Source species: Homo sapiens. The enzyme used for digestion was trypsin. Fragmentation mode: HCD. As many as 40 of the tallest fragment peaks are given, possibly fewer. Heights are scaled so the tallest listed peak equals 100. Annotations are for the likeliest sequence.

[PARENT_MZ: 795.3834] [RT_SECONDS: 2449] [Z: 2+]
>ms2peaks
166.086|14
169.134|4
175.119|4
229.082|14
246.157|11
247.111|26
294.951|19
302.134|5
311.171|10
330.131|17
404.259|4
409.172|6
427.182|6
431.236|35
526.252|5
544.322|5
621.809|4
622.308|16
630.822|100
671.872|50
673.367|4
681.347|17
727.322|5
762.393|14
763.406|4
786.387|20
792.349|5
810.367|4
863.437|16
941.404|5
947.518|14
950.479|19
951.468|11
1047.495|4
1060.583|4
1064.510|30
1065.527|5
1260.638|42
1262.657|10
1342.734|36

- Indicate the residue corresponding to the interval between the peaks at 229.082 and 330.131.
  With a residue mass of 101.048, threonine (T) matches the gap of 101.049.

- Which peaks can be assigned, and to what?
  y1 +R 175.12; y2 +A 246.16; y4 +GQ 431.24; y5 +I 544.32; y7 +MS 762.39; y8 +T 863.44; y9 +S 950.48; y10 +N 1064.51; y12 +PV 1260.64; y12²⁺ 630.82; y13²⁺ +T 681.35; b2 +[Acetyl]-GE 229.08; b3 +T 330.13; b4 +P 427.18; b5 +V 526.25; b7 +NS 727.32; y10-NH3 1047.50; y12-NH3²⁺ 622.31; b4-H2O 409.17; b8-H2O 810.37; b9-H2O 941.40; a3 302.13; internal-PVN 311.17

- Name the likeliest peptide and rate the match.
  [Acetyl]-GETPVNSTMSIGQAR, probability 0.99